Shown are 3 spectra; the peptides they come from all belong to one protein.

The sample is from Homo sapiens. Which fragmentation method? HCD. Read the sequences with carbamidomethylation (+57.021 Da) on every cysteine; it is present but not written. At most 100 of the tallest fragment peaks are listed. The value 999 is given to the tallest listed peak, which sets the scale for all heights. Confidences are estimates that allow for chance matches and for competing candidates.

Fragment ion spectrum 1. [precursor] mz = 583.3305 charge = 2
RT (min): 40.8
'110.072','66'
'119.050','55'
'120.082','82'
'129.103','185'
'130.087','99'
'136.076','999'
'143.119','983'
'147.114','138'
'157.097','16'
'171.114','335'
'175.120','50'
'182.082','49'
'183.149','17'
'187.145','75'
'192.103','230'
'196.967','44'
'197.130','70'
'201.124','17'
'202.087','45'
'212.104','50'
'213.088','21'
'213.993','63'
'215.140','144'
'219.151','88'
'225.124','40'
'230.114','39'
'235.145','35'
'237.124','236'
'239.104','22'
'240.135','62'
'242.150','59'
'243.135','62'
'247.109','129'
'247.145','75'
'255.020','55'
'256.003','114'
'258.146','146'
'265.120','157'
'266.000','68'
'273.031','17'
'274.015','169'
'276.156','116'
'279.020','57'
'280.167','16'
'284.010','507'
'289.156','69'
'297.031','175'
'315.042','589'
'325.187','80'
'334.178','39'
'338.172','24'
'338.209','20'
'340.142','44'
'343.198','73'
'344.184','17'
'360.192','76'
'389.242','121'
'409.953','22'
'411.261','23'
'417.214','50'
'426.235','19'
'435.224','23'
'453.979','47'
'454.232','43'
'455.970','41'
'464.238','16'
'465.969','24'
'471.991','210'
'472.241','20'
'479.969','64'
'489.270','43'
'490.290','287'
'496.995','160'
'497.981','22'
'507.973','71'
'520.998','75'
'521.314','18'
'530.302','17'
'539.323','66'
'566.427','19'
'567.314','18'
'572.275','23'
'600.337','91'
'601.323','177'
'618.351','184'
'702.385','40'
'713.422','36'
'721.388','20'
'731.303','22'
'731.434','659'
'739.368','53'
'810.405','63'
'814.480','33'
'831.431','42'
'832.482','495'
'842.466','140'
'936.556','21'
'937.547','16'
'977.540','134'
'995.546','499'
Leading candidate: AVYTLQTLEK
Estimated confidence: very high
Identified fragments: 136.08 (Y immonium) | 143.12 (a2) | 731.43 (y6) | 995.55 (y8) | 832.48 (y7) | 171.11 (b2) | 490.29 (y4) | 237.12 (int(YT-CO)) | 129.10 (y1-H2O) | 618.35 (y5) | 601.32 (y5-NH3) | 265.12 (int(YT)) | 258.15 (y2-H2O) | 215.14 (int(TL)) | 147.11 (y1) | 977.54 (y8-H2O) | 247.11 (int(YT-H2O)) | 389.24 (y3) | 276.16 (y2) | 130.09 (y1-NH3) | 600.34 (y5-H2O) | 325.19 (int(TLQ-H2O)) | 187.15 (int(TL-CO)) | 343.20 (int(TLQ)) | 197.13 (int(TL-H2O)) | 243.14 (int(LE)) | 242.15 (int(LQ)) | 212.10 (int(QT-H2O)) | 417.21 (b4-H2O) | 489.27 (y8-H2O(2+)) | 225.12 (int(LE-H2O)) | 230.11 (int(QT)) | 334.18 (b3) | 713.42 (y6-H2O) | 435.22 (b4) | 472.24 (int(QTLE)) | 344.18 (int(TLE)) | 530.30 (b5-H2O)

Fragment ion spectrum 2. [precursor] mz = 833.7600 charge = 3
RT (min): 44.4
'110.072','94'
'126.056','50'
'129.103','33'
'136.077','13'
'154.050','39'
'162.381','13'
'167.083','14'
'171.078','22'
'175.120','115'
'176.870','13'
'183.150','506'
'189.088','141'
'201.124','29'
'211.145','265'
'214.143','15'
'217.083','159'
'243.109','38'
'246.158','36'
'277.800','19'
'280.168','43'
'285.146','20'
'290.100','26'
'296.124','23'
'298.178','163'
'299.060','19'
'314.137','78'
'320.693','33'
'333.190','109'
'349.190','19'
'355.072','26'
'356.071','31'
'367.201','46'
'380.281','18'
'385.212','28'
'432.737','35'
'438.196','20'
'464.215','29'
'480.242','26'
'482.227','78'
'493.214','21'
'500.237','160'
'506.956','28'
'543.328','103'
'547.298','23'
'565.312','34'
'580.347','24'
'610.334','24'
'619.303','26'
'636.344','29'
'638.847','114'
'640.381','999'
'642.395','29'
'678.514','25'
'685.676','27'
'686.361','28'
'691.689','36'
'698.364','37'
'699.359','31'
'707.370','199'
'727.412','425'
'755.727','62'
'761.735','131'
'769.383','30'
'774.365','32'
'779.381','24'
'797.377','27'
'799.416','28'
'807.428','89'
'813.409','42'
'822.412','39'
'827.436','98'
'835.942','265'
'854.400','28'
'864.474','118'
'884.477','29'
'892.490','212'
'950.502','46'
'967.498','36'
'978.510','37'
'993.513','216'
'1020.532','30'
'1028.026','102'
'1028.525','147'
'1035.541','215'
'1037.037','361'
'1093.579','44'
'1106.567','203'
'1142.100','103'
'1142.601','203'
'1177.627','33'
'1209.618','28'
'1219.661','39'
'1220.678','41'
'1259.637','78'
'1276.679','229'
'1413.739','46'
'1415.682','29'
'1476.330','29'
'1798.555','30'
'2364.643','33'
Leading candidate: SEPLSSDLGSLHGLAGNHSPPISAR
Estimated confidence: very high
Identified fragments: 640.38 (y6) | 183.15 (int(PL-CO)) | 727.41 (y7) | 1037.04 (y21(2+)) | 211.15 (int(PL)) | 835.94 (y17(2+)) | 1276.68 (y13) | 993.51 (y20(2+)) | 1035.54 (y10) | 892.49 (y18(2+)) | 1106.57 (y11) | 1142.60 (y23(2+) isotope) | 707.37 (y14(2+)) | 298.18 (int(PLS)) | 500.24 (int(PLSSD)) | 217.08 (b2) | 1028.53 (y21-NH3(2+)) | 189.09 (a2) | 761.74 (y23(3+)) | 864.47 (y8) | 175.12 (y1) | 638.85 (y13(2+)) | 333.19 (y3) | 543.33 (y5) | 1142.10 (y23(2+)) | 1028.03 (y21-H2O(2+)) | 827.44 (y17-NH3(2+)) | 110.07 (H immonium) | 807.43 (y16(2+)) | 314.14 (b3) | 1413.74 (y14) | 1093.58 (y22(2+)) | 280.17 (int(PLS-H2O)) | 1219.66 (y12) | 243.11 (int(AGN)) | 698.36 (y14-H2O(2+)) | 978.51 (y9) | 246.16 (y2) | 432.74 (y8(2+)) | 320.69 (y6(2+)) | 201.12 (int(LS)) | 385.21 (int(PLSS)) | 290.10 (int(SSD)) | 610.33 (y12(2+)) | 296.12 (b3-H2O)

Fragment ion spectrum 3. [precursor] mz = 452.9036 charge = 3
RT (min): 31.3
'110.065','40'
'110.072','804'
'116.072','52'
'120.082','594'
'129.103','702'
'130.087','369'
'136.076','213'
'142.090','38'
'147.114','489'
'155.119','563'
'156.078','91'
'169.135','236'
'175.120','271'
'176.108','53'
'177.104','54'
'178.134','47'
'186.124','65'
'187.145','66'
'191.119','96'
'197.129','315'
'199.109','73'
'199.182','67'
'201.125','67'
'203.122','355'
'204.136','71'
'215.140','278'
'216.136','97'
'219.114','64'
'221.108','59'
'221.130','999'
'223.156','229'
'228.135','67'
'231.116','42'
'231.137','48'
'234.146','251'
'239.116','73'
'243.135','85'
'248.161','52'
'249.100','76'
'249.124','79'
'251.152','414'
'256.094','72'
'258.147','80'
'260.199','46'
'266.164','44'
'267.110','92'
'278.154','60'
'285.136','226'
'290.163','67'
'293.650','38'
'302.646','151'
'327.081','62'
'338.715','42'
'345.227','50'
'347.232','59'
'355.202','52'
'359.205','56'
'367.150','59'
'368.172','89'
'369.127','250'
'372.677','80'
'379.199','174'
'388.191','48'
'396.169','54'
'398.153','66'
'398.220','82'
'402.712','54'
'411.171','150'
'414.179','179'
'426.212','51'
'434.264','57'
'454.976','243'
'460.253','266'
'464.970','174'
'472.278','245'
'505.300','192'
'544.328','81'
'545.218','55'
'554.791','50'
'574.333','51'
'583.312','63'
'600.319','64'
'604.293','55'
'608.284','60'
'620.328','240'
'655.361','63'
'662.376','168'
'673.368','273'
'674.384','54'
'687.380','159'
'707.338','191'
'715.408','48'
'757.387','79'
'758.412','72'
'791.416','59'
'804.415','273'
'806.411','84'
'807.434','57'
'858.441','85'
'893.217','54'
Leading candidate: TFHLTHDASLSK
Estimated confidence: very high
Identified fragments: 221.13 (a2) | 110.07 (H immonium) | 129.10 (y1-H2O) | 120.08 (F immonium) | 147.11 (y1) | 130.09 (y1-NH3) | 234.15 (y2) | 620.33 (y6) | 505.30 (y5) | 379.20 (y7(2+)) | 216.14 (y2-H2O) | 368.17 (b3-H2O) | 858.44 (y8) | 398.22 (int(FHL)) | 249.12 (b2) | 757.39 (y7) | 600.32 (b5) | 347.23 (y3) | 434.26 (y4) | 554.79 (y10(2+)) | 231.12 (b2-H2O)

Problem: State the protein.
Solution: Leucine-rich repeat-containing protein 36 (LRRC36, Q1X8D7).

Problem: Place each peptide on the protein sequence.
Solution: AVYTLQTLEK (120-129), TFHLTHDASLSK (298-309), SEPLSSDLGSLHGLAGNHSPPISAR (497-521).

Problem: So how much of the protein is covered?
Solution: Sequence coverage: 47/754 residues, 6%.